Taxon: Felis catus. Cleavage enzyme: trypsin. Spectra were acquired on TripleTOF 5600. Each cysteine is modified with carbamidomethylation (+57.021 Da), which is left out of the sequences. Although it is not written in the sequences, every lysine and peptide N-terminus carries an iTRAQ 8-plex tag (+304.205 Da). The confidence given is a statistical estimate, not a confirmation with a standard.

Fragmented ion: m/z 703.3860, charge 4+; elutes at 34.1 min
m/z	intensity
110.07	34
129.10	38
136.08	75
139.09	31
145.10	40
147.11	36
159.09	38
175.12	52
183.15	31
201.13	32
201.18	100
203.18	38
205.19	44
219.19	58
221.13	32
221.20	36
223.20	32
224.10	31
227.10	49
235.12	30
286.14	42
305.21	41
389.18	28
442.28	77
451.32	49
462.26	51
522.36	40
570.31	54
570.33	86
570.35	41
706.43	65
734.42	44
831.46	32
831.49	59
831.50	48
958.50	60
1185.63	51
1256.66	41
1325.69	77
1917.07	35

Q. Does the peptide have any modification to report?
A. No reportable modification.

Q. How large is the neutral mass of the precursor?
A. From (m/z − 1.00728) × 4 we get 2809.515 Da.

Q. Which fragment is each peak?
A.
- y1 +K, 451.32
- y2 +A, 522.36
- y4 +PD, 734.42
- y5 +P, 831.49
- b1 +H, 442.28
- b2 +Q, 570.33
- b5 +PYQ, 958.50
- b7 +LN, 1185.63
- b8 +A, 1256.66
- b9-18, 1325.69
- internal QPY, 389.18
- H immonium, 110.07
- Y immonium, 136.08
- tag ion, 305.21

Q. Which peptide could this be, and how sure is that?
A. {"HQPYQLNASLFTFQPPDAK": "probable, 90%"}

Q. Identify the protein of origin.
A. PDZ domain-containing protein (SYNPO2, A0ABI7XM53), residues 967 to 985.

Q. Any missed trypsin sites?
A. None were missed.

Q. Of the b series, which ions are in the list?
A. b1, b2, b5, b7 and b8.